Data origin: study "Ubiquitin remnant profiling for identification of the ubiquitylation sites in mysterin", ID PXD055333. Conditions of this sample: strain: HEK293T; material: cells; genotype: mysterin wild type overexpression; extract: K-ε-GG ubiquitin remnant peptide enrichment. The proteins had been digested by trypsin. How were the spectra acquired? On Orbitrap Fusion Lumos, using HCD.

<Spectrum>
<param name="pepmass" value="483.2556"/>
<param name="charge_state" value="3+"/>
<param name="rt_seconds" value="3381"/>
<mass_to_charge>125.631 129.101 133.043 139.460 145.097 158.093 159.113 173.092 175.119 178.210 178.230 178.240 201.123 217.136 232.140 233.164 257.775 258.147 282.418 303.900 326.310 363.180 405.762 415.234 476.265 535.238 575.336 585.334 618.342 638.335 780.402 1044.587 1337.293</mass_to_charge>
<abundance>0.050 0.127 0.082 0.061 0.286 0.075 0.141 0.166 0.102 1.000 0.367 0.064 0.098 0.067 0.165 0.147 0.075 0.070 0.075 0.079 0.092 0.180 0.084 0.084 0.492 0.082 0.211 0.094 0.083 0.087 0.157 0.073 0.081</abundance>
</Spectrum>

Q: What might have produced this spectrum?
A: TAC[+57.0215]AINK[+114.0429]VLMGR - very high

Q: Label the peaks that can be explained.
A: 133.043: imm. C(cam), 145.097: a2, 158.093: y1-NH3, 173.092: b2, 175.119: y1, 232.140: y2, 363.180: y3, 476.265: y4, 575.336: y5, 638.335: y10++, 1044.587: y8